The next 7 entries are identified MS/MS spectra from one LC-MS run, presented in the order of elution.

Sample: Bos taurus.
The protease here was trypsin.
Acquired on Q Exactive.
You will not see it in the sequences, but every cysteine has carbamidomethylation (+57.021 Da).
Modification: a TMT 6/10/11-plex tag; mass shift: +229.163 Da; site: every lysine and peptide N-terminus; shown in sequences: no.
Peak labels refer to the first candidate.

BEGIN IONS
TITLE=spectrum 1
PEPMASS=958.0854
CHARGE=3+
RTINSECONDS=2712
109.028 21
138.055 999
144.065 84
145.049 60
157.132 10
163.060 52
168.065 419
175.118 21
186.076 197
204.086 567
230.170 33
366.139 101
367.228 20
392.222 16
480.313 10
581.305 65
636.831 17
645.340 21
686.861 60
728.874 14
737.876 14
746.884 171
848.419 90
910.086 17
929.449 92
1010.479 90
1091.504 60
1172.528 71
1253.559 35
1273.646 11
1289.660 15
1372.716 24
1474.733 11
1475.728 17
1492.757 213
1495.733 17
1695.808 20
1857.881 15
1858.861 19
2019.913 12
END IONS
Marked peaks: HexNAc fragment oxonium 138.055, HexNAc fragment oxonium 144.065, HexNAc-2H2O oxonium 168.065, y1 175.118, HexNAc-H2O oxonium 186.076, HexNAc oxonium 204.086, whole tag 230.170, HexHexNAc oxonium 366.139, b1 367.228, b2 480.313, y5 581.305, Y0++ 645.340, Y1++ 746.884, Y2++ 848.419, Y3++ 929.449, Y4++ 1010.479, Y5++ 1091.504, Y0 1289.660, Y1 1492.757, Y2 1695.808, Y3 1857.881, Y4 2019.913
Best hit: HLN(+1581.56)DTFSAR isolated at M+1
Match confidence: very likely

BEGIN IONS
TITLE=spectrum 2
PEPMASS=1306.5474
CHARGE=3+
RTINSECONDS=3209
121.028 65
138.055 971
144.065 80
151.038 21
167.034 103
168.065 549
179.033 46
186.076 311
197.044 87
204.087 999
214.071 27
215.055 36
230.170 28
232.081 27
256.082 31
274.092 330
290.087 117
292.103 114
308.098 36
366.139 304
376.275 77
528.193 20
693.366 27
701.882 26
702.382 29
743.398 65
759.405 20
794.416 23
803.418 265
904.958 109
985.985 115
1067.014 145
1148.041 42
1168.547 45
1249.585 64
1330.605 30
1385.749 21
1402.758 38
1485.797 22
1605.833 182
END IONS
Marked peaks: HexNAc fragment oxonium 138.055, HexNAc fragment oxonium 144.065, HexNAc-2H2O oxonium 168.065, HexNAc-H2O oxonium 186.076, HexNAc oxonium 204.087, whole tag 230.170, HexHexNAc oxonium 366.139, y1 376.275, Hex2HexNAc oxonium 528.193, Y0++ 701.882, Y0++ M+1 702.382, y4 759.405, Y1++ 803.418, Y2++ 904.958, Y3++ 985.985, Y4++ 1067.014, Y5++ 1148.041, Y0 1402.758, Y1 1605.833
Best hit: NATQHMDK plus an N-glycan near 2515 Da; its composition is open
Match confidence: very likely

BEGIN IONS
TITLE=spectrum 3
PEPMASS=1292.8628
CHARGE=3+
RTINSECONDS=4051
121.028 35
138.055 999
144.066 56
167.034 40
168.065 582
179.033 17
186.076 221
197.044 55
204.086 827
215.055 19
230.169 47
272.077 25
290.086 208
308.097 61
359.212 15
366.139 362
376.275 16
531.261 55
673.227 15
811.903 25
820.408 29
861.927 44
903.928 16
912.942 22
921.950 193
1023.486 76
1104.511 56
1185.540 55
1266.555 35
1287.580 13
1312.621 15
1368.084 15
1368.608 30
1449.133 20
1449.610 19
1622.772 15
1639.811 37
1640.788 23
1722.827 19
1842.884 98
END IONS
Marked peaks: HexNAc fragment oxonium 138.055, HexNAc fragment oxonium 144.066, HexNAc-2H2O oxonium 168.065, HexNAc-H2O oxonium 186.076, HexNAc oxonium 204.086, whole tag 230.169, NeuGc-H2O oxonium 290.086, NeuGc oxonium 308.097, b1 359.212, HexHexNAc oxonium 366.139, y1 376.275, b3 531.261, Y0++ 820.408, Y1++ 921.950, Y2++ 1023.486, Y3++ 1104.511, Y4++ 1185.540, Y5++ 1266.555, Y0 1639.811, Y1 1842.884
Best hit: EGDCPFQSN(+2236.76)K
Match confidence: very likely

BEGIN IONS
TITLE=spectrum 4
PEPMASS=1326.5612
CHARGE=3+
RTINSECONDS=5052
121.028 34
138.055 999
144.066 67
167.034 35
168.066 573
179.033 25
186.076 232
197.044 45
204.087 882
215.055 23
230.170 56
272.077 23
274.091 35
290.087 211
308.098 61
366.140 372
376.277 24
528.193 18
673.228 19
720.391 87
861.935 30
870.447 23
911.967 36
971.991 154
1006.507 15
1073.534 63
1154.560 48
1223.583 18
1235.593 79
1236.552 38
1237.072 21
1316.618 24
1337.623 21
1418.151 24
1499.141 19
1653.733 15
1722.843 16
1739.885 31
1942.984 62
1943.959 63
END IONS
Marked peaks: HexNAc fragment oxonium 138.055, HexNAc fragment oxonium 144.066, HexNAc-2H2O oxonium 168.066, HexNAc-H2O oxonium 186.076, HexNAc oxonium 204.087, whole tag 230.170, NeuGc-H2O oxonium 290.087, NeuGc oxonium 308.098, HexHexNAc oxonium 366.140, y1 376.277, Hex2HexNAc oxonium 528.193, y4 720.391, Y0++ 870.447, Y1++ 971.991, y7 1006.507, Y2++ 1073.534, Y3++ 1154.560, Y4++ 1235.593, Y5++ 1316.618, Y0 1739.885, Y1 1942.984
Best hit: FGN(+2236.76)WSAQPSCK isolated at M+1
Match confidence: very likely

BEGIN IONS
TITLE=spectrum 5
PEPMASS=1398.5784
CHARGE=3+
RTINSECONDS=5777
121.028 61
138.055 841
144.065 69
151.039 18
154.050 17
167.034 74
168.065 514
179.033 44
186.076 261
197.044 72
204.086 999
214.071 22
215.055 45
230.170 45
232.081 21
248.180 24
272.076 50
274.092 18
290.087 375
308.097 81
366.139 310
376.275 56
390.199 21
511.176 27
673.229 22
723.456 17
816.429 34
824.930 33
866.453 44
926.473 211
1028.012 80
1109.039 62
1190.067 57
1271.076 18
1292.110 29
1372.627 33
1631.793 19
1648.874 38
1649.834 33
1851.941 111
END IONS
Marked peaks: HexNAc fragment oxonium 138.055, HexNAc fragment oxonium 144.065, HexNAc-2H2O oxonium 168.065, HexNAc-H2O oxonium 186.076, HexNAc oxonium 204.086, whole tag 230.170, NeuGc-H2O oxonium 290.087, NeuGc oxonium 308.097, HexHexNAc oxonium 366.139, y1 376.275, b1 390.199, y4 723.456, Y0++ 824.930, y5-NH3 866.453, Y1++ 926.473, Y2++ 1028.012, Y3++ 1109.039, Y4++ 1190.067, Y5++ 1271.076, Y0 1648.874, Y1 1851.941
Best hit: CVYN(+2543.85)CSFIK isolated at M+1
Match confidence: very likely

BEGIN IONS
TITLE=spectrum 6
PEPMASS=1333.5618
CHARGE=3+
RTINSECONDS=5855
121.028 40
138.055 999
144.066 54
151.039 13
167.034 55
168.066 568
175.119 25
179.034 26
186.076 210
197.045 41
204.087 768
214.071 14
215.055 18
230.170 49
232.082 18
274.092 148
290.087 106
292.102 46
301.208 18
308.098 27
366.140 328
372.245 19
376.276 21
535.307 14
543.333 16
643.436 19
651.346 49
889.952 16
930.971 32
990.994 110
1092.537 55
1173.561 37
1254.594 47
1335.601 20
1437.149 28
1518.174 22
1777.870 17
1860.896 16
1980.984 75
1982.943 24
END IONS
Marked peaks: HexNAc fragment oxonium 138.055, HexNAc fragment oxonium 144.066, HexNAc-2H2O oxonium 168.066, y1 175.119, HexNAc-H2O oxonium 186.076, HexNAc oxonium 204.087, whole tag 230.170, NeuAc-H2O oxonium 274.092, NeuGc-H2O oxonium 290.087, NeuAc oxonium 292.102, b1 301.208, NeuGc oxonium 308.098, HexHexNAc oxonium 366.140, b2 372.245, b3 535.307, y5 651.346, Y1++ 990.994, Y2++ 1092.537, Y3++ 1173.561, Y4++ 1254.594, Y5++ 1335.601, Y1 1980.984
Best hit: AAYYN(+2220.77)LSDEISFR
Match confidence: very likely

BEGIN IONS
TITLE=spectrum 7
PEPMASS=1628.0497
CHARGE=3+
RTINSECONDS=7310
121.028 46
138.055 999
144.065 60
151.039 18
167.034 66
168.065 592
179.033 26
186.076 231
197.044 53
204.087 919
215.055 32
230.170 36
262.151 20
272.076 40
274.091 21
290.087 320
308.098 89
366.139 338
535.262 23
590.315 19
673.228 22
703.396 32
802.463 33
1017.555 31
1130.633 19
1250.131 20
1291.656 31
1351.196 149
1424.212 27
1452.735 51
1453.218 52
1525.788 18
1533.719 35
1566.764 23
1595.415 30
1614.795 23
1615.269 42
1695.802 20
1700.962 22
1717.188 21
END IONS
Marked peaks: HexNAc fragment oxonium 138.055, HexNAc fragment oxonium 144.065, HexNAc-2H2O oxonium 168.065, HexNAc-H2O oxonium 186.076, HexNAc oxonium 204.087, whole tag 230.170, y2 262.151, NeuGc-H2O oxonium 290.087, NeuGc oxonium 308.098, HexHexNAc oxonium 366.139, y4 535.262, b3 590.315, b4 703.396, b5 802.463, b7 1017.555, b8 1130.633, Y1++ 1351.196, Y1+Fuc++ 1424.212, Y2++ 1452.735, Y4++ 1614.795, Y5++ 1695.802
Best hit: LSCLVTNLASYDGLN(+2382.82)ISWSR isolated at M+1
Match confidence: very likely